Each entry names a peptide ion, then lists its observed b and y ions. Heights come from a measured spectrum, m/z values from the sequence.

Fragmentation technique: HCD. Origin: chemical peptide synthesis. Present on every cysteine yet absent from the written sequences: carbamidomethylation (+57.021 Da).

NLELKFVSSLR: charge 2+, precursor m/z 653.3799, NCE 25
ion 175.12: 120 y1+
ion 228.13: 830 b2+
ion 288.20: 30 y2+
ion 357.18: 720 b3+
ion 375.24: 80 y3+
ion 418.75: 50 y7++
ion 462.27: 270 y4+
ion 470.26: 320 b4+
ion 475.30: 130 y8++
ion 539.82: 570 y9++
ion 561.34: 290 y5+
ion 596.36: 230 y10++
ion 598.36: 70 b5+
ion 708.40: 1000 y6+
ion 745.42: 120 b6+
ion 836.50: 530 y7+
ion 844.49: 100 b7+
ion 931.52: 20 b8+
ion 949.58: 430 y8+
ion 1078.63: 290 y9+
ion 1131.64: 10 b10+

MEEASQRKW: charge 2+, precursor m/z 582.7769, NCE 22
ion 205.10: 140 y1+
ion 261.09: 610 b2+
ion 333.19: 70 y2+
ion 388.21: 50 y6++
ion 390.13: 350 b3+
ion 452.74: 1000 y7++
ion 461.17: 170 b4+
ion 480.73: 770 b8++
ion 489.29: 100 y3+
ion 517.26: 440 y8++
ion 617.35: 130 y4+
ion 704.38: 430 y5+
ion 775.42: 440 y6+
ion 832.36: 120 b7+
ion 904.46: 640 y7+
ion 960.46: 240 b8+
ion 1033.51: 140 y8+

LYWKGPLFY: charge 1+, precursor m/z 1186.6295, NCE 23
ion 277.15: 50 b2+
ion 463.23: 260 b3+
ion 591.33: 370 b4+
ion 596.31: 240 y5+
ion 648.35: 400 b5+
ion 724.40: 460 y6+
ion 858.49: 330 b7+
ion 910.48: 290 y7+
ion 1005.56: 1000 b8+

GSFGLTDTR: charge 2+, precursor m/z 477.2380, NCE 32
ion 145.06: 70 b2+
ion 175.12: 110 y1+
ion 276.17: 930 y2+
ion 292.13: 30 b3+
ion 303.17: 20 y5++
ion 349.15: 80 b4+
ion 391.19: 110 y3+
ion 405.21: 60 y7++
ion 492.24: 500 y4+
ion 605.33: 280 y5+
ion 662.35: 1000 y6+
ion 809.42: 140 y7+

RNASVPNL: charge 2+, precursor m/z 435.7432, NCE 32
ion 132.10: 150 y1+
ion 246.14: 80 y2+
ion 342.19: 30 b3+
ion 343.20: 310 y3+
ion 429.22: 280 b4+
ion 528.29: 1000 b5+
ion 529.30: 190 y5+
ion 739.38: 220 b7+

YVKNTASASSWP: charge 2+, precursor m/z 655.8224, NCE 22
ion 116.07: 1000 y1+
ion 263.14: 100 b2+
ion 302.15: 320 y2+
ion 389.18: 30 y3+
ion 391.23: 30 b3+
ion 461.74: 50 b9++
ion 476.21: 50 y4+
ion 505.25: 70 b10++
ion 547.25: 100 y5+
ion 598.29: 490 b11++
ion 606.32: 40 b5+
ion 677.36: 80 b6+
ion 764.39: 60 b7+
ion 835.43: 160 b8+
ion 922.46: 120 b9+
ion 1009.49: 540 b10+
ion 1048.51: 120 y10+
ion 1195.57: 810 b11+

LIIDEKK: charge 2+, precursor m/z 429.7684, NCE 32
ion 147.11: 70 y1+
ion 227.18: 250 b2+
ion 275.21: 260 y2+
ion 316.68: 40 y5++
ion 373.23: 20 y6++
ion 404.25: 220 y3+
ion 519.28: 290 y4+
ion 632.36: 1000 y5+
ion 745.45: 230 y6+

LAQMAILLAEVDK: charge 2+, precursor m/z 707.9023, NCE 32
ion 147.11: 380 y1+
ion 185.13: 400 b2+
ion 262.14: 250 y2+
ion 313.19: 830 b3+
ion 361.21: 270 y3+
ion 444.23: 140 b4+
ion 490.25: 330 y4+
ion 515.26: 270 b5+
ion 561.29: 650 y5+
ion 628.35: 140 b6+
ion 674.37: 760 y6+
ion 741.43: 80 b7+
ion 787.46: 1000 y7+
ion 900.54: 740 y8+
ion 971.58: 930 y9+
ion 1102.62: 650 y10+
ion 1230.68: 130 y11+
ion 1301.71: 90 y12+

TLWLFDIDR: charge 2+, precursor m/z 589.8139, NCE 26
ion 175.12: 60 y1+
ion 215.14: 300 b2+
ion 290.15: 30 y2+
ion 401.22: 260 b3+
ion 403.23: 90 y3+
ion 482.75: 210 y7++
ion 514.30: 60 b4+
ion 518.26: 170 y4+
ion 539.29: 10 y8++
ion 665.33: 810 y5+
ion 778.41: 620 y6+
ion 964.49: 1000 y7+

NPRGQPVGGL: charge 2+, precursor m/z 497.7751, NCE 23
ion 132.10: 290 y1+
ion 189.12: 250 y2+
ion 246.14: 500 y3+
ion 277.15: 40 b5++
ion 325.67: 250 b6++
ion 345.21: 20 y4+
ion 368.20: 50 b3+
ion 375.21: 350 b7++
ion 403.72: 250 b8++
ion 425.23: 30 b4+
ion 432.23: 370 b9++
ion 440.75: 80 y9++
ion 442.27: 660 y5+
ion 553.28: 890 b5+
ion 570.32: 10 y6+
ion 627.35: 20 y7+
ion 650.34: 20 b6+
ion 749.41: 1000 b7+
ion 783.45: 20 y8+
ion 806.43: 300 b8+
ion 863.45: 200 b9+

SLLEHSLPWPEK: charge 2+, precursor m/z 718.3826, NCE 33
ion 147.11: 170 y1+
ion 201.12: 270 b2+
ion 276.16: 100 y2+
ion 314.21: 120 b3+
ion 373.21: 1000 y3+
ion 439.24: 20 b8++
ion 443.25: 30 b4+
ion 497.26: 180 y8++
ion 559.29: 70 y4+
ion 561.78: 40 y9++
ion 580.31: 160 b5+
ion 580.81: 20 b10++
ion 618.32: 120 y10++
ion 656.34: 380 y5+
ion 667.34: 170 b6+
ion 674.87: 20 y11++
ion 769.42: 80 y6+
ion 780.43: 230 b7+
ion 856.46: 210 y7+
ion 877.48: 60 b8+
ion 993.52: 210 y8+
ion 1063.56: 170 b9+
ion 1122.56: 120 y9+
ion 1235.64: 70 y10+
ion 1289.65: 30 b11+